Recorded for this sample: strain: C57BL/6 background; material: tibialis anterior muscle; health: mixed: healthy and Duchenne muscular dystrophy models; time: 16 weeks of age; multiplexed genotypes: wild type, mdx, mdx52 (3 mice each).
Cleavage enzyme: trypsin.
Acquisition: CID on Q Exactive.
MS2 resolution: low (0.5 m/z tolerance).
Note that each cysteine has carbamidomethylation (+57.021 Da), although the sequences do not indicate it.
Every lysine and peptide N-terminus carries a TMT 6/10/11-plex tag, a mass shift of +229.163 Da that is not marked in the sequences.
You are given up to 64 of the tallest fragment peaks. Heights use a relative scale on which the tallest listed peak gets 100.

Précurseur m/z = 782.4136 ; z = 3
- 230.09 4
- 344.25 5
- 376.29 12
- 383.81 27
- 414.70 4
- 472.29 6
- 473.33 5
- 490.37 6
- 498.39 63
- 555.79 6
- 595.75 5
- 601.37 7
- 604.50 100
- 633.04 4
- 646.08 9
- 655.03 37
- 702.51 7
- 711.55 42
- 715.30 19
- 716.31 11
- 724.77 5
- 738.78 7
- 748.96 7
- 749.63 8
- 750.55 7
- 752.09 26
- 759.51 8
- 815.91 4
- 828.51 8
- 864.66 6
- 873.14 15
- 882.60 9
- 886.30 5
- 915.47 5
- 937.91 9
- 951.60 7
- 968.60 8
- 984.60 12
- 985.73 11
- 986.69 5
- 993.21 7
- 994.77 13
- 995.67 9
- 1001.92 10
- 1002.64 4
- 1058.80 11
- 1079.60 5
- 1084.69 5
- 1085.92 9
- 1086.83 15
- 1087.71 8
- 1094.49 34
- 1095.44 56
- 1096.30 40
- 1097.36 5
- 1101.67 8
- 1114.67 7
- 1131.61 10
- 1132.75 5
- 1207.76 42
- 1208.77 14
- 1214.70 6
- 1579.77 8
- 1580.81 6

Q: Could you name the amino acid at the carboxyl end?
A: K (lysine).

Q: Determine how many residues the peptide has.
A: Length: 16 residues.

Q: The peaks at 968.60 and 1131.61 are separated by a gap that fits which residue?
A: Subtraction gives 163.01, which matches the residue mass of tyrosine (Y) (163.06).

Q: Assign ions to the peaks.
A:
344.25	b1+
376.29	y1+
383.81	y4++
472.29	b2+
601.37	b3+
715.30	b4+
716.31	b4+ isotope
759.51	y11++
815.91	y12++
828.51	b5+
873.14	y13++
915.47	b6+
937.91	y14++
951.60	y6-NH3+
968.60	y6+
984.60	b7-H2O+
1001.92	y15++
1002.64	b7+
1101.67	b8+
1114.67	y7-NH3+
1131.61	y7+
1132.75	y7+ isotope
1214.70	b9+
1579.77	b12+
1580.81	b12+ isotope

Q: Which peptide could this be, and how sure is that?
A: NQENISSVLYSDSFRK (prob. 0.90)